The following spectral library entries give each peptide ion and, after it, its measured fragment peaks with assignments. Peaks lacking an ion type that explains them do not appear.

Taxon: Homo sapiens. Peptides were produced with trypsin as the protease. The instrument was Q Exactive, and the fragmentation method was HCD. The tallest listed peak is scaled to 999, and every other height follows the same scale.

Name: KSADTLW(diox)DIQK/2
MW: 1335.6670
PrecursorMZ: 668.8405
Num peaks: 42
101.071 96 Q immonium
101.107 86 a1
129.102 999 y1-H2O
130.086 164 y1-NH3
147.112 227 y1
198.123 66 b2-H2O
199.107 42 b2-NH3
216.134 88 b2
242.150 58 int. IQ
257.160 164 y2-H2O
258.144 241 y2-NH3
275.171 150 y2
287.171 41 b3
334.103 60 int. W(diox)D
375.149 38 int. SADT
385.170 31 b4-NH3
388.254 158 y3
402.197 142 b4
447.186 70 int. LW(diox)D
475.216 39 b8(2+)
485.235 35 b5-H2O
503.242 35 b5
503.279 83 y4
548.233 64 int. DTLW(diox)
598.318 34 b6-H2O
616.328 108 b6
659.833 80 precursor-H2O(2+)
660.329 140 precursor-NH3(2+)
704.323 87 y5-NH3
721.349 147 y5
931.414 66 b8-H2O
932.403 48 b8-NH3
935.481 245 y7
949.423 422 b8
1034.508 68 a9
1044.494 43 b9-H2O
1050.507 169 y8
1062.505 176 b9
1121.544 285 y9
1173.548 32 b10-NH3
1190.565 160 b10
1208.576 576 y10
Reliability: 0.90

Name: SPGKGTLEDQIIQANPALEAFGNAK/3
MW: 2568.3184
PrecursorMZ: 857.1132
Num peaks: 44
101.071 94 Q immonium
129.102 146 y1-H2O
147.113 73 y1
169.097 76 int. PA
200.103 70 int. QA
215.139 78 int. TL
242.150 156 int. QI
243.133 68 int. LE
244.092 97 int. DQ
283.176 50 int. PGK
314.145 57 int. QAN
357.176 53 int. DQI
370.208 48 b4
389.214 136 y4
411.224 53 int. PALE
443.218 49 b9(2+)
482.262 49 int. PALEA
498.735 55 b10-NH3(2+)
507.248 236 b10(2+)
509.271 175 y10(2+)
536.282 192 y5
554.784 50 b11-H2O(2+)
563.789 135 b11(2+)
607.319 181 y6
641.360 76 b7
736.361 220 y7
770.402 85 b8
849.446 268 y8
885.430 103 b9
920.481 124 y9
995.477 47 b10-H2O
999.527 48 y10-H2O
1000.515 64 y10-NH3
1013.488 431 b10
1017.534 999 y10
1108.564 61 b11-H2O
1126.573 344 b11
1131.577 307 y11
1202.614 278 y12
1239.657 171 b12
1313.649 112 y13-NH3
1330.672 184 y13
1443.755 75 y14
1552.799 60 b15
Reliability: 0.99

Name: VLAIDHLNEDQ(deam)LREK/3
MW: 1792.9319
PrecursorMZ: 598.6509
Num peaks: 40
110.071 293 H immonium
129.102 54 y1-H2O
157.133 120 int. LA-CO
185.128 73 int. LA
185.165 825 a2
213.159 336 b2
225.098 45 int. DH-CO
251.150 51 int. HL
253.093 116 int. DH
284.196 73 b3
366.177 98 int. IDH
432.256 43 y3
437.214 150 int. AIDH
527.932 39 y13(3+)
545.339 126 y4
565.627 35 y14(3+)
633.310 49 y10-NH3(2+)
641.821 378 y10(2+)
674.381 158 y5
690.330 48 y11-H2O(2+)
690.825 65 y11-NH3(2+)
699.334 262 y11(2+)
746.871 33 y12-H2O(2+)
747.367 43 y12-NH3(2+)
755.876 201 y12(2+)
782.389 115 y13-H2O(2+)
782.886 154 y13-NH3(2+)
789.407 124 y6
791.394 999 y13(2+)
838.934 42 y14-H2O(2+)
839.429 62 y14-NH3(2+)
847.936 297 y14(2+)
918.450 108 y7
1014.482 37 y8-H2O
1015.469 60 y8-NH3
1032.493 476 y8
1128.554 38 y9-NH3
1145.577 304 y9
1282.635 63 y10
1397.663 77 y11
Reliability: 0.99